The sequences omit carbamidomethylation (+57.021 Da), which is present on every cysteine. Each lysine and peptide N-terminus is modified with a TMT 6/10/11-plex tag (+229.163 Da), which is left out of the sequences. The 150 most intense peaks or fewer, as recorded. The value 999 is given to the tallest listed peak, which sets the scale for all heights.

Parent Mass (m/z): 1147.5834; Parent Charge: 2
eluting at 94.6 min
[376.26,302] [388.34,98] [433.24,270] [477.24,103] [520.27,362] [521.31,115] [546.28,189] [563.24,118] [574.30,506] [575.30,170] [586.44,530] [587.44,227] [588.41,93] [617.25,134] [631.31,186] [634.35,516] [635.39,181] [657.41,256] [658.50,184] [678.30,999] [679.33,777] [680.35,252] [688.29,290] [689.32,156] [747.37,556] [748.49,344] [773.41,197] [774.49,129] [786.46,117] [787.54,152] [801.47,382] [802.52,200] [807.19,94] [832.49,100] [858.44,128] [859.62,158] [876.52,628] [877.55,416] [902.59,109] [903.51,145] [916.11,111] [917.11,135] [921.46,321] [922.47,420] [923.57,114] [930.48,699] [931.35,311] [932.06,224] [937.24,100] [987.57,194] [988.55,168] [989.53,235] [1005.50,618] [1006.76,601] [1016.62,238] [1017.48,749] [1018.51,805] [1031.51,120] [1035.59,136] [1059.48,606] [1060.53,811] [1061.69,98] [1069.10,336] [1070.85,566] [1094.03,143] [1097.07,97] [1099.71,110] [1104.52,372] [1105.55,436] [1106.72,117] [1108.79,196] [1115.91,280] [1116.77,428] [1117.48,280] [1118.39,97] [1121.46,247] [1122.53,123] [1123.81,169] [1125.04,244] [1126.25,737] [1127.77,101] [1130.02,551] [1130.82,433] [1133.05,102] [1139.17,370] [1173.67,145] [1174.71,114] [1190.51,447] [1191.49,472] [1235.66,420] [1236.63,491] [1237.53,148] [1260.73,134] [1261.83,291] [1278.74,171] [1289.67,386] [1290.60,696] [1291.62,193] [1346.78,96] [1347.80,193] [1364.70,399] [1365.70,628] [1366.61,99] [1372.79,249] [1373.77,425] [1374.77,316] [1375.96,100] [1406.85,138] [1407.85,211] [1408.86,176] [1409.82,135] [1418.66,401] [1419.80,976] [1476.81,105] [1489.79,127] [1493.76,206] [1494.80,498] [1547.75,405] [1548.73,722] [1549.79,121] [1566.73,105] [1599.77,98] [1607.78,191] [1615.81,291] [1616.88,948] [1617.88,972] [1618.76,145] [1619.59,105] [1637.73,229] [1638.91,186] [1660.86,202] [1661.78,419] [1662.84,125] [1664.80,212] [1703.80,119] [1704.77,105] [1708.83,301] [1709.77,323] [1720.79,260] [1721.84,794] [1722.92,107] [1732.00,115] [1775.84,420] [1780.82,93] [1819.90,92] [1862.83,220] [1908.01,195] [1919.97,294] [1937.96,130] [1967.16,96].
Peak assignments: 376.26 y1; 388.34 b2; 433.24 y2; 520.27 y3; 521.31 y3 iso1; 546.28 a4; 574.30 b4; 575.30 b4 iso1; 631.31 b5; 634.35 y4; 635.39 y4 iso1; 688.29 b6; 689.32 b6 iso1; 747.37 y5 or y11^2+; 773.41 a7; 801.47 b7; 802.52 b7 iso1; 832.49 y13^2+; 858.44 y6-H2O; 876.52 y6; 877.55 y6 iso1; 930.48 b8; 931.35 b8 iso1; 1005.50 y7; 1031.51 a9; 1059.48 b9; 1104.52 y8; 1190.51 b10; 1235.66 y9; 1289.67 b11; 1364.70 y10; 1418.66 b12; 1493.76 y11; 1547.75 b13; 1660.86 b14; 1703.80 y14-NH3; 1704.77 y14-NH3 iso1; 1720.79 y14
Potential peptides:
1. GTGEGGLEEMVEELNSGK, very strong
Modifications: only the fixed ones
Chemical formula: C90[13C]8H162N22[15N]2O36S
Calculated mass: 2293.1513 Da
Precursor error: +0.4 ppm
Observed mass: 2293.152 Da
Specificity: one end was not made by the enzyme
Residues whose order the peaks leave open: G1-T2, G3-E4

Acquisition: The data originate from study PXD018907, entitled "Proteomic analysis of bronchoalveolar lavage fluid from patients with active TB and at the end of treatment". This sample is of Homo sapiens origin. Experimental condition: material: bronchoalveolar lavage fluid supernatant; mixed groups: active TB pretreatment and end of treatment in one TMT set; extract: albumin and IgG depleted, C18 StageTip fractionated peptides; fraction: fraction 3. The digestion used trypsin. MS/MS on Orbitrap Fusion Lumos, fragmentation by CID. The fragment scans are low resolution (about ±0.5 m/z).